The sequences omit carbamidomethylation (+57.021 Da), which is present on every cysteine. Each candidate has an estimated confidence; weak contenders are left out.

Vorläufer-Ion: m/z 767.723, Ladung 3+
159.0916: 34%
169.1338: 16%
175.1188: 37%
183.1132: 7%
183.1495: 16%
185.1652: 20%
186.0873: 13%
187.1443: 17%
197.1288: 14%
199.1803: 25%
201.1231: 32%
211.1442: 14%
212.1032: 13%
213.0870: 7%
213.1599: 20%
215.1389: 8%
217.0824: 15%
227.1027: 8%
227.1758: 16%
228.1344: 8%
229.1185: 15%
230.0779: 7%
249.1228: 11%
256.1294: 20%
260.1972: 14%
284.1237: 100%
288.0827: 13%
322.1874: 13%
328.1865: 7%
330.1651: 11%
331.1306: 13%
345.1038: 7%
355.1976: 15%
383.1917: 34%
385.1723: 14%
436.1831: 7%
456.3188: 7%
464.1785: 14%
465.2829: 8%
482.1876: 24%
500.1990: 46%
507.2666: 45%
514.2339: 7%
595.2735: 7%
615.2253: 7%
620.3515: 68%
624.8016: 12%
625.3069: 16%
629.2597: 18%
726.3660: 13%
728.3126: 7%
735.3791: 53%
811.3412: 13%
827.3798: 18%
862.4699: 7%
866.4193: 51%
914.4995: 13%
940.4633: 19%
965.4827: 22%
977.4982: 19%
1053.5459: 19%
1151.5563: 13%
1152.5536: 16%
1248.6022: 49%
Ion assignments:
y1: 175.1188
y2: 322.1874
y4: 507.2666
y5: 620.3515
y6: 735.3791
y7: 866.4193
y8: 965.4827
y10: 1151.5563
y11: 1248.6022
y11(2+): 624.8016
b2: 213.1599
b3: 328.1865
b8: 827.3798
b9: 940.4633
b10: 1053.5459
a2: 185.1652
int PGE: 284.1237
int TDI: 330.1651
int LDPG: 383.1917
int PGET: 385.1723
int PGETD: 500.1990
int PGEVM: 514.2339
int PGEVMD: 629.2597
y11(2+)+i: 625.3069
y10+i: 1152.5536
What it could be: {"VLDPGETDILPGEVMDIGQFR": "99%"}
Mods: none; Molecular formula: C101H161N25O34S; Theoretical neutral mass: 2300.1358 Da; Share of listed intensity explained: 58%; Backbone bonds with an ion: 13 of 20; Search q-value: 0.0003

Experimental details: Digest: trypsin. How were the spectra acquired? On Q Exactive, using HCD.